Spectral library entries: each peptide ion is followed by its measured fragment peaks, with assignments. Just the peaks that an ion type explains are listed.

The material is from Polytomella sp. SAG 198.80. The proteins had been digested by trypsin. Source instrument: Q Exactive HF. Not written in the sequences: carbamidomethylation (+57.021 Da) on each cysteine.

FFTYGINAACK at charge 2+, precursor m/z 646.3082
120.081	257 immonium F
129.102	35 y1-H2O+
130.086	15 y1-NH3+
136.075	39 immonium Y
147.112	20 y1+
228.133	18 internal IN
232.074	15 internal AC
237.122	97 internal TY-CO
247.107	15 internal TY-H2O
249.121	27 internal FT
257.125	35 internal NAA
265.118	20 internal TY
267.148	398 a2+
285.154	32 internal GIN
289.130	39 y2-H2O+
290.114	13 y2-NH3+
295.143	164 b2+
303.111	13 internal AAC
307.142	218 y2+
322.139	37 internal TYG
356.193	54 internal GINA
378.179	271 y3+
396.189	49 b3+
449.216	184 y4+
546.231	55 y5-NH3+
563.261	317 y5+
676.337	103 y6+
733.363	1000 y7+
896.426	638 y8+
997.474	889 y9+
Conf.: 99%

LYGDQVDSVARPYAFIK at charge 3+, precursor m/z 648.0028
120.080	121 immonium F
129.102	118 y1-H2O+
130.086	45 y1-NH3+
136.075	235 immonium Y
147.112	109 y1+
249.158	235 a2+
260.196	78 y2+
301.112	72 internal GDQ
576.325	83 y10++
683.374	125 y12++
738.394	235 y13-H2O++
747.400	156 y13++
833.429	536 y15++
965.554	161 y8+
1151.648	416 y10+
1266.688	1000 y11+
Conf.: 99%

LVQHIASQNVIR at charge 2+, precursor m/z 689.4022
110.072	42 immonium H
175.119	46 y1+
185.165	25 a2+
266.124	38 internal QH
450.282	29 a4+
478.281	54 b4+
501.315	32 y4+
519.295	104 y9++
574.317	129 y10-H2O++
629.362	21 y5+
716.400	194 y6+
787.442	1000 y7+
900.536	610 y8+
1037.588	571 y9+
1165.633	102 y10+
Conf.: 99%